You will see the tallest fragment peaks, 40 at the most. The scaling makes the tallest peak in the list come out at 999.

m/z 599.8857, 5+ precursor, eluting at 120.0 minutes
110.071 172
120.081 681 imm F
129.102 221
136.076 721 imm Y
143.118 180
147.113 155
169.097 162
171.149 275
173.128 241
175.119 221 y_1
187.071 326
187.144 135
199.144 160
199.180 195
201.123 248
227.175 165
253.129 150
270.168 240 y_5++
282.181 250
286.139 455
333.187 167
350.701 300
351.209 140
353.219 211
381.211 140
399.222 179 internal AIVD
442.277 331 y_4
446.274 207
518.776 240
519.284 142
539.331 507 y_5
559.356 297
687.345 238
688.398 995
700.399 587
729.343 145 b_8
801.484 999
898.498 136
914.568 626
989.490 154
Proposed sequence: SGDAAIVDMVPGKPMC[Carbamidomethyl]VESFSDYPPLGR
Match confidence: weak
Precursor neutral mass: 2994.392 Da

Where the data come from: The sample was sourced from Mus musculus. Digestion was done with trypsin. Fragmentation was carried out by HCD, with Orbitrap Exploris 480 as the instrument.